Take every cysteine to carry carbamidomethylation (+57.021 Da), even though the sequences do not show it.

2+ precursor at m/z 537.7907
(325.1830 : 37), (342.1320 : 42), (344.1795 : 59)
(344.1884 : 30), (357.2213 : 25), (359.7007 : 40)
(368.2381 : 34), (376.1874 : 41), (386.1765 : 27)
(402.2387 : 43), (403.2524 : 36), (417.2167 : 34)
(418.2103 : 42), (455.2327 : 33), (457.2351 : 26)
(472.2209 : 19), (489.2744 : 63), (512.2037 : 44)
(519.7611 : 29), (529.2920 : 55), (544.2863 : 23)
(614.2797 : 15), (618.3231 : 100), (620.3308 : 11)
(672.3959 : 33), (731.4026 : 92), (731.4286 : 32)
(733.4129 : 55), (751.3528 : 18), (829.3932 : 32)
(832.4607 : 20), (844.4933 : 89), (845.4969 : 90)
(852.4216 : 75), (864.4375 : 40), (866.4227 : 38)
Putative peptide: TELLESVAGR - very high, 99%
Backbone bonds with an ion: 5 of 9 | From protein: RbsA-3, ribose ABC transporter, ATP-binding protein (rbsA-3, Q578Y2) | Position in protein: 310-319 | Organism: Brucella abortus | Measured neutral mass: 1073.567 Da
Peak labels:
(325.1830 : 37) <unknown>, (342.1320 : 42) <unknown>, (344.1795 : 59) <b3>
(344.1884 : 30) <unknown>, (357.2213 : 25) <unknown>, (359.7007 : 40) <unknown>
(368.2381 : 34) <unknown>, (376.1874 : 41) <unknown>, (386.1765 : 27) <unknown>
(402.2387 : 43) <y4>, (403.2524 : 36) <unknown>, (417.2167 : 34) <unknown>
(418.2103 : 42) <unknown>, (455.2327 : 33) <unknown>, (457.2351 : 26) <unknown>
(472.2209 : 19) <unknown>, (489.2744 : 63) <y5>, (512.2037 : 44) <unknown>
(519.7611 : 29) <unknown>, (529.2920 : 55) <unknown>, (544.2863 : 23) <unknown>
(614.2797 : 15) <unknown>, (618.3231 : 100) <y6>, (620.3308 : 11) <unknown>
(672.3959 : 33) <unknown>, (731.4026 : 92) <y7>, (731.4286 : 32) <unknown>
(733.4129 : 55) <unknown>, (751.3528 : 18) <unknown>, (829.3932 : 32) <unknown>
(832.4607 : 20) <unknown>, (844.4933 : 89) <y8>, (845.4969 : 90) <y8 iso1>
(852.4216 : 75) <unknown>, (864.4375 : 40) <unknown>, (866.4227 : 38) <unknown>

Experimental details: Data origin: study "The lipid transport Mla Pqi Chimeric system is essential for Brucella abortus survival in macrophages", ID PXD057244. The sample comes from Brucella abortus. Sample details: material: cell lysate; extract: Strep-tag affinity pull-down of MpcA (MagStrep XT beads). Proteolysis was carried out with trypsin. Which instrument? timsTOF Pro.